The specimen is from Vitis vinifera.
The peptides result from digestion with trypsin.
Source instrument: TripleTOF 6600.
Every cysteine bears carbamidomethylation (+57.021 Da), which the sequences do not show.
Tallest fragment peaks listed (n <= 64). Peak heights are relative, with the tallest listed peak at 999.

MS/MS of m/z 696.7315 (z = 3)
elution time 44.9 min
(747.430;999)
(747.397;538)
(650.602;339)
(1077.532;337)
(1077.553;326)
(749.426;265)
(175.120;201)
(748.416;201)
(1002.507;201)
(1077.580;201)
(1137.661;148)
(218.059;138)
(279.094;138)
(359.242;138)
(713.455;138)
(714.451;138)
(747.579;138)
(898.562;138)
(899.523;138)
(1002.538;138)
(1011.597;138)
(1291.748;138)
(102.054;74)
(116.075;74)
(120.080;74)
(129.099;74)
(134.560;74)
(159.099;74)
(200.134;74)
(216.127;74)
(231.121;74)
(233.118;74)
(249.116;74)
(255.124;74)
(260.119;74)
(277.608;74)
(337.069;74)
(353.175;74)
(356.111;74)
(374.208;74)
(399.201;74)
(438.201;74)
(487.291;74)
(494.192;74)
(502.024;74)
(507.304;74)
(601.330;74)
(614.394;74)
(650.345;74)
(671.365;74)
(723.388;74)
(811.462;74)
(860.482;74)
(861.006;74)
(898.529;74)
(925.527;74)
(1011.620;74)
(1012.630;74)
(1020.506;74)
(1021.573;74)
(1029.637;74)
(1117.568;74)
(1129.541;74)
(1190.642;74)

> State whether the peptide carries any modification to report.
None.

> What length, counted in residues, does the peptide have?
19 residues in total.

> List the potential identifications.
KVVVTSVGQIGCIPYQLAR (prob. 99%)

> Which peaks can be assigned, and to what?
| m/z | ion |
|---|---|
| 175.120 | y1 |
| 359.242 | y3 |
| 374.208 | y6^2+ |
| 487.291 | y4 |
| 614.394 | b6 |
| 650.345 | y5 |
| 671.365 | b13^2+ |
| 713.455 | b7 |
| 747.430 | y6 |
| 860.482 | y7 |
| 898.529 | b9 |
| 1011.620 | b10 |
| 1012.630 | b10 isotope |
| 1020.506 | y8 |
| 1077.553 | y9 |
| 1190.642 | y10 |

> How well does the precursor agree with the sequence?
+7.9 ppm, based on a calculated m/z of 696.7260.

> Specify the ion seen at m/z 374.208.
For m/z 374.208, the assignment is y6^2+: the last 6 residues (PYQLAR), charge 2+.